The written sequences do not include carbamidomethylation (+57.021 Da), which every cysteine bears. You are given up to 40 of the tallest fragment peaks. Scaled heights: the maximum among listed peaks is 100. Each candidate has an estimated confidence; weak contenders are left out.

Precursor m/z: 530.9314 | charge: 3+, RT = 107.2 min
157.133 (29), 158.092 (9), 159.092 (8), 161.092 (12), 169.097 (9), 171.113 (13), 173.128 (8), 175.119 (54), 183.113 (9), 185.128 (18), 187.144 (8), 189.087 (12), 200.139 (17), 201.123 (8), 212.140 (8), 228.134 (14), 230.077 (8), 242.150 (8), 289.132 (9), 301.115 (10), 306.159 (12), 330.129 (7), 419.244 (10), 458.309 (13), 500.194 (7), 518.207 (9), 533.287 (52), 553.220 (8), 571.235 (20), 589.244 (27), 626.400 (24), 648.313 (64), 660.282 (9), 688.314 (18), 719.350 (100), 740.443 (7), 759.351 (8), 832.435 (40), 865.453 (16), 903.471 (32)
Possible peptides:
1. TSEEAAVALADNLMR (secure, 99%)
Formula: C65H111N19O25S; Matched intensity: 82%; Protein: 5'-nucleotidase SurE (surE, Q1LG39); Position in protein: 244-258; Observed mass: 1589.772 Da; Stretches of unproven order: T1-S2, E3-A5
Marked peaks: 157.133 internal-AL-CO, 158.092 y1-NH3, 161.092 a2, 171.113 internal-AV, 175.119 y1, 185.128 internal-AL, 189.087 b2, 200.139 internal-NL-CO, 228.134 internal-NL, 230.077 internal-DN, 242.150 internal-AAV, 289.132 y2-NH3, 301.115 internal-ADN, 306.159 y2, 330.129 internal-EEA, 419.244 y3, 500.194 b5-H2O, 518.207 b5, 533.287 y4, 571.235 b6-H2O, 589.244 b6, 648.313 y5, 688.314 b7, 719.350 y6, 759.351 b8, 832.435 y7, 903.471 y8

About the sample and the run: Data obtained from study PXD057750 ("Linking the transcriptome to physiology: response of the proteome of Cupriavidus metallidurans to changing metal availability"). Organism of origin: Cupriavidus metallidurans CH34. Proteins were subjected to digestion with trypsin. Note that the data were acquired on Orbitrap Exploris 480 with HCD fragmentation.